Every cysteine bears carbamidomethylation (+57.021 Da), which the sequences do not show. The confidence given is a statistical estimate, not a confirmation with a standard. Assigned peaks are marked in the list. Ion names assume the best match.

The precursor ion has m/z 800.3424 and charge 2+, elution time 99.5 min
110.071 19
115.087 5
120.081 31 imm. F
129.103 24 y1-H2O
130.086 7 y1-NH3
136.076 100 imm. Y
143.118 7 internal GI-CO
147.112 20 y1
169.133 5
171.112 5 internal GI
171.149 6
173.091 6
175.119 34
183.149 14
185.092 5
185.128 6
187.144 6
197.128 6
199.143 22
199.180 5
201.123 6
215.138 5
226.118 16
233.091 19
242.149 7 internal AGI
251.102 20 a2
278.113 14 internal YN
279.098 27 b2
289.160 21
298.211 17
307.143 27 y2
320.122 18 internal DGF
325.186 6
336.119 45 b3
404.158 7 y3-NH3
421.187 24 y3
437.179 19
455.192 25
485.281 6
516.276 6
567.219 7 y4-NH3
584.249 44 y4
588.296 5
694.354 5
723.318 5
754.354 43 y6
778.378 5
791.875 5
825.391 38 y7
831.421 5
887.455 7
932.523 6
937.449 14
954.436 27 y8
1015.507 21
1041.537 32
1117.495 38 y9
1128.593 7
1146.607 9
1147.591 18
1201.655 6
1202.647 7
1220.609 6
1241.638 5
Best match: YDGFYEAGIYNCK (prob. 99%)
Modifications: only the fixed ones; Error: -0.6 ppm; Neutral mass: 1598.670 Da; Residues whose order the peaks leave open: Y1-D2, G8-I9

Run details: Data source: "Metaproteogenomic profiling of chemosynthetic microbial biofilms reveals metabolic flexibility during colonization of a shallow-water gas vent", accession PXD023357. Metaproteogenomic study of filamentous chemosynthetic microbial biofilms at a shallow-water CO2/H2S gas vent, comparing a young biofilm (grown 4 days on glass slides) with an established filament community on rocks. One sample of each stage was analysed by label-free metaproteomics, with metagenomes used for protein identification. The sample: organism: microbial mat metagenome (Epsilon- and Gammaproteobacteria); material: filamentous microbial biofilm; setting: shallow-water marine gas vent, about 3 m depth; extract: total protein, Laemmli buffer and urea, in-gel trypsin digest; method: label-free nanoLC-MS/MS, C18, Q Exactive HF, data-dependent acquisition. Protein digestion was performed with trypsin.